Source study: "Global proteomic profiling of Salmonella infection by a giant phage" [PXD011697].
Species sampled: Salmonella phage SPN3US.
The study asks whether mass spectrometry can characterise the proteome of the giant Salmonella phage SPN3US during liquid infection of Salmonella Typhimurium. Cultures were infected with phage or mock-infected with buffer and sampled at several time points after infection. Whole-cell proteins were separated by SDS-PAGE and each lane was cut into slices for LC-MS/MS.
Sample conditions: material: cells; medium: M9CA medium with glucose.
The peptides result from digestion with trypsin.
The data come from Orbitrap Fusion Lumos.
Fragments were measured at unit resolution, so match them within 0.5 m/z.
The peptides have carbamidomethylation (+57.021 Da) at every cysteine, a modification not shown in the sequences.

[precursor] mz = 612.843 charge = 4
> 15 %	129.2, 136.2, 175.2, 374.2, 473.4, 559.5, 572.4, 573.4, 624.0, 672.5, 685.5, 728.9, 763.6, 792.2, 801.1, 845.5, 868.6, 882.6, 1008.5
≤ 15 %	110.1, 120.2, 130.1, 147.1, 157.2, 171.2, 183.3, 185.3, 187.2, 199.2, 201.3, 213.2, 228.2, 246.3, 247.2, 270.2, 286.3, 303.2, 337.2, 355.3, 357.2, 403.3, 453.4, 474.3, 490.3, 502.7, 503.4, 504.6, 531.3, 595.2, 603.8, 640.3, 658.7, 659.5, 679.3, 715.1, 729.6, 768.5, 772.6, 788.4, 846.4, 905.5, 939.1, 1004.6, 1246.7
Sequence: SIRPWQHVLEPLSGYIVVAQR
Reliability: 99%
Formula: C113H178N32O29; Intensity explained: 68%; Backbone bonds with an ion: 16 of 20; Measured neutral mass: 2447.343 Da; Termini: one end was not made by the enzyme; Stretches of unproven order: S1-I2, P4-W5, H7-V8, S13-G14
Peak annotations:
| m/z | ion |
|---|---|
| 572.4 | y5 |
| 136.2 | imm Y |
| 473.4 | y4 |
| 624.0 | b10++ |
| 801.1 | b14++ |
| 792.2 | b14-H2O++ |
| 882.6 | b15++ |
| 374.2 | y3 |
| 672.5 | b11++ |
| 685.5 | y6 |
| 728.9 | b12++ |
| 573.4 | y5 isotope |
| 559.5 | b9++ |
| 175.2 | y1 |
| 763.6 | b13-H2O++ or y14-H2O++ |
| 453.4 | b7++ or y8++ |
| 939.1 | b16++ |
| 1246.7 | b10 |
| 357.2 | b3 |
| 772.6 | b13++ or y14++ |
| 474.3 | y4 isotope |
| 157.2 | y1-H2O |
| 905.5 | b7 or y8 |
| 201.3 | b2 |
| 1004.6 | b8 |
| 603.8 | y16+++ |
| 110.1 | imm H |
| 303.2 | y2 |
| 768.5 | b6 |
| 640.3 | b5 |